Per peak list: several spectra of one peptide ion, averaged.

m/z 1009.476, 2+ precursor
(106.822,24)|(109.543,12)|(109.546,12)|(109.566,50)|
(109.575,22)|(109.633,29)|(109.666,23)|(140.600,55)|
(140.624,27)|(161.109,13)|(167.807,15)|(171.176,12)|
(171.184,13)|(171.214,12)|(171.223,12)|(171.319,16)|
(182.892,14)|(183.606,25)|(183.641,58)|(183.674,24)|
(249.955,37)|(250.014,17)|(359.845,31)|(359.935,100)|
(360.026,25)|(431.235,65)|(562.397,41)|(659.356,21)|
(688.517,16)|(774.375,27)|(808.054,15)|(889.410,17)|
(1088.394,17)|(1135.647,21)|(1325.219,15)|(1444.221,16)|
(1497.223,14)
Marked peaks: 431.235 -> y5, 659.356 -> y7, 774.375 -> y8, 889.410 -> y9
First choice: [iTRAQ8plex]-MC[Carbamidomethyl]C[Carbamidomethyl]LFIN[Deamidated]DLDAGAGR
Estimated probability: 0.90
Other contenders: n/a
Mods: an iTRAQ 8-plex tag on the N-terminus, carbamidomethylation on C2, carbamidomethylation on C3 and deamidation on N7
Elemental formula: C77[13C]7H136N23[15N]O27S3
Monoisotopic mass: 2016.9374 Da
Intensity explained: 14%
Taxon: Arabidopsis thaliana
Order not fixed by the main ion series: M1-I6, L9-D10, A11-R15

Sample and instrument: The sample analysed here came from Arabidopsis thaliana. Fragmentation = HCD.